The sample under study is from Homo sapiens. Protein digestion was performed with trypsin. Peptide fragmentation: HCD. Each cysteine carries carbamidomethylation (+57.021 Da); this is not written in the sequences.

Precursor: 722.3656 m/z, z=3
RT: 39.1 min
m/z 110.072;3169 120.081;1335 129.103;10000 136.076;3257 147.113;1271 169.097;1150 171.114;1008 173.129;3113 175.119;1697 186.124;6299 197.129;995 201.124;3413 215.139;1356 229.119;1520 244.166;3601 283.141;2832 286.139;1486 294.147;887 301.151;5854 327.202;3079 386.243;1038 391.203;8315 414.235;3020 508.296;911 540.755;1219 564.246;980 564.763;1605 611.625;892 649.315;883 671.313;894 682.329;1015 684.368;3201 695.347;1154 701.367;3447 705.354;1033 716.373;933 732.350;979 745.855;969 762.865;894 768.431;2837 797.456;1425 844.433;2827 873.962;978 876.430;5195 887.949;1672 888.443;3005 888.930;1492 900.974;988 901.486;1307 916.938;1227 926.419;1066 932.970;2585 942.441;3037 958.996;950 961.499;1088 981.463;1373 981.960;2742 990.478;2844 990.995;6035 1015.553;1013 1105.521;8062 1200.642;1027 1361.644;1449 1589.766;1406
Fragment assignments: y1 147.11 | y2 294.15 | y3 391.20 | y8 942.44 | y15^2 876.43 | y16^2 932.97 | y17^2 990.48 | b2 186.12 | b3 301.15 | b4 414.24 | b14^2 762.87 | b16^2 887.95 | y1-H2O 129.10 | y3-CH4SO 327.20 | y15-CH4SO^2 844.43 | y16-CH4SO^2 900.97 | y17-H2O^2 981.46 | y17-NH3^2 981.96 | b2-NH3 169.10 | b3-H2O 283.14 | a4 386.24 | precursor-H2O^3 716.37 | internal DIG 286.14 | imm H 110.07 | imm F 120.08 | b16^2+i 888.44
Candidate sequences:
1) GKDIGLQINFHGDELHPM[Oxidation]K: 0.90
Modifications: oxidation on M18; Molecular formula: C95H149N27O29S; Intensity explained: 52%; From protein: Probable imidazolonepropionase (AMDHD1, Q96NU7); Protein positions: 250-268; Species: Homo sapiens